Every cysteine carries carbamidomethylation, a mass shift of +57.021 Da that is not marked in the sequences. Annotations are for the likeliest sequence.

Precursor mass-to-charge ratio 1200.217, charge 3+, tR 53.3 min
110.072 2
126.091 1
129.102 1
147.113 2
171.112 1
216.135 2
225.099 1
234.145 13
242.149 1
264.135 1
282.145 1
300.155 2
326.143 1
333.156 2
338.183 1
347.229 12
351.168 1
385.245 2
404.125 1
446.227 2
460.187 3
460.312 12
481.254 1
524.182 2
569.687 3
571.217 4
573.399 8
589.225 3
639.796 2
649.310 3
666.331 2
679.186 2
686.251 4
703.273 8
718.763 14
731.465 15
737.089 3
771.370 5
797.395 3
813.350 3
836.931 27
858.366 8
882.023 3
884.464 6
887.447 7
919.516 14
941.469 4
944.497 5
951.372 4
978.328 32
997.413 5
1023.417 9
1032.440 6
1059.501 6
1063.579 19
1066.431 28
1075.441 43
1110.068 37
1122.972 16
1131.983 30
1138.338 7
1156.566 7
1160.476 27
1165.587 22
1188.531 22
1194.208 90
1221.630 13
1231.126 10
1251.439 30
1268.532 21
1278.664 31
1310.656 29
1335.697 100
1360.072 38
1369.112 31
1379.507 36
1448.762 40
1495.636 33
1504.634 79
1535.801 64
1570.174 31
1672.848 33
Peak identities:
y15 1335.697
p-H2O^3 1194.208
b28-H2O^2 1504.634
y17 1535.801
y16 1448.762
b25-H2O^2 1360.072
y23^2 1110.068
y18 1672.848
y14 1278.664
b29^2 1570.174
y26^2 1310.656
y18^2 836.931
y24-NH3^2 1165.587
b22^2 1268.532
y11 1063.579
y7 731.465
y9 919.516
y2 234.145
y13 1221.630
y3 347.229
y4 460.312
b16-H2O^2 1023.417
y5 573.399
y19^2 887.447
b16^2 1032.440
b5-H2O 686.251
internal-QGF 333.156
H immonium 110.072
y1 147.113
internal-GTLL 385.245
y2-H2O 216.135
internal-CEN 404.125
internal-LG 171.112
y1-H2O 129.102
internal-THS 326.143
internal-HS 225.099
internal-HSL 338.183
internal-LQ 242.149
Sequences that fit:
* K(carb)ECENCDCLQGFQLTHSLGGGTGSGMGTLLISK	0.80
* (carb)-KECENCDCLQGFQLTHSLGGGTGSGMGTLLISK	0.05
The doubt is over which residue is modified.
From protein: Tubulin beta-3 chain (TUBB3, Q2T9S0)
Organism: Bos taurus
Measured neutral mass: 3597.629 Da

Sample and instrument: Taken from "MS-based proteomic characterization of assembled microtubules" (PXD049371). The sample derives from Bos taurus. The study examines whether GDP-tubulin can assemble into microtubules. Proteomics compares the protein content of tubulin purified from bovine brain (Total) with microtubules grown from stable GMPCPP seeds in the presence of GDP-tubulin or GTP-tubulin. Conditions of this sample: material: purified brain tubulin; treatment: none (purified tubulin). Protein cleavage by trypsin. Instrument: Q Exactive HF.